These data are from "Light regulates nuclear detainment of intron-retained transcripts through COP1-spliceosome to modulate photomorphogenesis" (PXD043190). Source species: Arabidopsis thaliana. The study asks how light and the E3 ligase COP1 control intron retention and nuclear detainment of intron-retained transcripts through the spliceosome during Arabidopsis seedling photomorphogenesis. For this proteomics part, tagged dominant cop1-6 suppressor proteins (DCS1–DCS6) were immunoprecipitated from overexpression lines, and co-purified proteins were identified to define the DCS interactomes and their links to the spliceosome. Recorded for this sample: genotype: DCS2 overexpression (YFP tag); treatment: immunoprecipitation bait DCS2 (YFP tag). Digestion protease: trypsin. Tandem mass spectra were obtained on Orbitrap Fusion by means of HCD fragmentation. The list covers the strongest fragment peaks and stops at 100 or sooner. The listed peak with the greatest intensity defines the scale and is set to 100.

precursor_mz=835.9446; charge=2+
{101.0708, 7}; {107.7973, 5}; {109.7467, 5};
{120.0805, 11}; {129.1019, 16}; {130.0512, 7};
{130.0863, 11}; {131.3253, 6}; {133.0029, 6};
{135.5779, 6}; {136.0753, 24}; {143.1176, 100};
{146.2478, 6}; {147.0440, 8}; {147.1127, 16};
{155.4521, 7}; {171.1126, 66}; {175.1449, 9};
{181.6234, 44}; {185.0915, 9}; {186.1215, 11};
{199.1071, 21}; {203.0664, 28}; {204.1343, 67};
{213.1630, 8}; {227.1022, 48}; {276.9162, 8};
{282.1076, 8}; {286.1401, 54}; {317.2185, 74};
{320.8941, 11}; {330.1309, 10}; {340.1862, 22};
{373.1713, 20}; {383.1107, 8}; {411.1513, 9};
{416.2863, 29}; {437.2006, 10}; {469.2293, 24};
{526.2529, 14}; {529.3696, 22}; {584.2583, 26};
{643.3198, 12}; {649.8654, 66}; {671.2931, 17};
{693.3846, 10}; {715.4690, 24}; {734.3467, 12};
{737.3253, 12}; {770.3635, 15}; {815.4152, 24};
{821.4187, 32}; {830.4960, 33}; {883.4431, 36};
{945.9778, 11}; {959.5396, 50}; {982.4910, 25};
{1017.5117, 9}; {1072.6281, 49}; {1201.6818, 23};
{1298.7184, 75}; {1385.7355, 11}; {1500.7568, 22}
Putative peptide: AVDSPELEDSVLVIGK, firm
Mods: none
Molecular formula: C73H123N17O27
Calculated mass: 1669.8774 Da
Share of listed intensity explained: 66%
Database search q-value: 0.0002
Observed mass: 1669.875 Da
Termini: one end was not made by the enzyme
Order taken from the database: A1-V2, P5-E6, S10-V11
Peak identities:
a2: 143.1176
y12: 1298.7184
y3: 317.2185
y2: 204.1343
b2: 171.1126
y12(2+): 649.8654
b3: 286.1401
y9: 959.5396
y10: 1072.6281
PE internal: 227.1022
y8: 830.4960
y4: 416.2863
DS internal: 203.0664
PELED internal: 584.2583
y7: 715.4690
PELE internal: 469.2293
y5: 529.3696
PEL internal: 340.1862
PE-28 internal: 199.1071
b4: 373.1713
y1: 147.1127
y1-18: 129.1019
y2-18: 186.1215
y1-17: 130.0863
y13(2+): 693.3846
SP internal: 185.0915